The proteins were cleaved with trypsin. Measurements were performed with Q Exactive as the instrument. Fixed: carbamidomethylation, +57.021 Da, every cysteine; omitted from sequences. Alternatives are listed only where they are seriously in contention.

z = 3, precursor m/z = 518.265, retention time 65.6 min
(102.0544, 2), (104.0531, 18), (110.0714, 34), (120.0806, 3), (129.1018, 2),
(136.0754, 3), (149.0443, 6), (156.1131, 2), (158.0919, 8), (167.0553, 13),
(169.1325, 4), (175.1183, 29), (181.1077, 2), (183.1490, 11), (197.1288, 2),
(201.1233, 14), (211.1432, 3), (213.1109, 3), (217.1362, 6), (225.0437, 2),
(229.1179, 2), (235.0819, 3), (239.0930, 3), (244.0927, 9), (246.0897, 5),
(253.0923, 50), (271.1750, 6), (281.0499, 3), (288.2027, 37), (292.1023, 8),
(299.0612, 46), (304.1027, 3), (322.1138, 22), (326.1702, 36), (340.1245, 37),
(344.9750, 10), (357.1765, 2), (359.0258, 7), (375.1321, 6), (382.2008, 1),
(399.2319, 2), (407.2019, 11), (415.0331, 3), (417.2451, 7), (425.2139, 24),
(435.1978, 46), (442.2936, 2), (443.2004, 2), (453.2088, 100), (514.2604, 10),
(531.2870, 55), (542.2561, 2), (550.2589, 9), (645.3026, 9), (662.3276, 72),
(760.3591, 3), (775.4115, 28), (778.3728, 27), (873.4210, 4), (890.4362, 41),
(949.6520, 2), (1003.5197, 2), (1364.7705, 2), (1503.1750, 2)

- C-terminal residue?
  It is arginine (R).

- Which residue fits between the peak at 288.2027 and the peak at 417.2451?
  Measured gap 129.0424 versus residue mass 129.0426: a match to glutamate (E).

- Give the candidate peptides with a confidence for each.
  #1 HDSIPLDIMNELR (prob. 99%)

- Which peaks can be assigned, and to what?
  175.1183 is y1+ +R; 288.2027 is y2+ +L; 417.2451 is y3+ +E; 531.2870 is y4+ +N; 662.3276 is y5+ +M; 775.4115 is y6+ +I; 890.4362 is y7+ +D; 1003.5197 is y8+ +L; 253.0923 is b2+ +HD; 340.1245 is b3+ +S; 453.2088 is b4+ +I; 550.2589 is b5+ +P; 778.3728 is b7+ +LD; 158.0919 is y1-NH3+; 271.1750 is y2-NH3+; 399.2319 is y3-H2O+; 514.2604 is y4-NH3+; 645.3026 is y5-NH3+; 235.0819 is b2-H2O+; 322.1138 is b3-H2O+; 435.1978 is b4-H2O+; 760.3591 is b7-H2O+; 425.2139 is a4+; 183.1490 is internal IP-CO; 201.1233 is internal SI; 211.1432 is internal IP; 229.1179 is internal LD; 244.0927 is internal NE; 246.0897 is internal MN; 326.1702 is internal PLD; 357.1765 is internal NEL; 375.1321 is internal MNE; 102.0544 is immonium E; 104.0531 is immonium M; 110.0714 is immonium H

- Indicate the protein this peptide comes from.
  Restriction endonuclease type IV Mrr domain-containing protein (HMPREF9195_00396, A0AA87TFM8, Treponema medium), residues 260 to 272.

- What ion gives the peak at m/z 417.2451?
  The ion y3+ gives the peak at m/z 417.2451; it corresponds to the last 3 residues (ELR), charge 1+.

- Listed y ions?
  y1, y2, y3, y4, y5, y6, y7 and y8.